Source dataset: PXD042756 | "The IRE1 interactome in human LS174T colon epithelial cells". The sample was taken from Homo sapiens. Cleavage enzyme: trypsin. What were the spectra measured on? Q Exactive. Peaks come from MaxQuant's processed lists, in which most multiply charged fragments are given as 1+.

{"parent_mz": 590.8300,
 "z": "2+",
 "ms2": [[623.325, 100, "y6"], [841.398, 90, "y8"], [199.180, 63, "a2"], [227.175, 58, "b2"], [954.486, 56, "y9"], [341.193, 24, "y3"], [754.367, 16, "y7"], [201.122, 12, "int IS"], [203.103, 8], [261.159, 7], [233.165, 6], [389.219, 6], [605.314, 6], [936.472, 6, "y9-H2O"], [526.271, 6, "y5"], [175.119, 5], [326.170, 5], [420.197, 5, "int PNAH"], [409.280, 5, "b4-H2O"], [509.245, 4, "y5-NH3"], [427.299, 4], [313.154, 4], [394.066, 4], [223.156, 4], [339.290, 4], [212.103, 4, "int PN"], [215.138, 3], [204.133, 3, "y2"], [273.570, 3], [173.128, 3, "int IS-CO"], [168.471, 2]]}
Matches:
  ILISMPNAHGK [99%]
Mods: none; Formula: C52H89N15O14S; Backbone bonds with an ion: 7 of 10; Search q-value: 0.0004; Organism: Homo sapiens; Specificity: one end was not made by the enzyme